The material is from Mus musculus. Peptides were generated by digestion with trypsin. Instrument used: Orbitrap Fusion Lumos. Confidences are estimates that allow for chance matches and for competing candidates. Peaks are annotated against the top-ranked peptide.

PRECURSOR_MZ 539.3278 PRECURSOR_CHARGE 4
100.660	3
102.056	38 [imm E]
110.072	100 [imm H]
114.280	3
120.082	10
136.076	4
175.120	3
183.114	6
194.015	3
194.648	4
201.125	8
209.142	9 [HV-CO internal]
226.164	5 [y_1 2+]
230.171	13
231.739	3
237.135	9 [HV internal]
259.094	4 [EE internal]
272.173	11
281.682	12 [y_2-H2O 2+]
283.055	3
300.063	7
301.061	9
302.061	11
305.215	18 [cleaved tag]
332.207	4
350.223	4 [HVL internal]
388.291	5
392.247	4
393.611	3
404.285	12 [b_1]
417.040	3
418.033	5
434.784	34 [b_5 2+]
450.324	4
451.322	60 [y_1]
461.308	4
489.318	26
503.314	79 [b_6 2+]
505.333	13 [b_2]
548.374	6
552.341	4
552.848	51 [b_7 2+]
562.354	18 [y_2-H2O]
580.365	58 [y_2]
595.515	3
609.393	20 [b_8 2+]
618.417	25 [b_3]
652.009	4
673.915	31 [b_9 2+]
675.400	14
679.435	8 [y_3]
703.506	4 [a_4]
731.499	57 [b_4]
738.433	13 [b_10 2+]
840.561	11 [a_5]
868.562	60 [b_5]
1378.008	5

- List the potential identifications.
  #1 [+304.2071]-VTLLHHVLEEVEK[+304.2071] (prob. 0.99)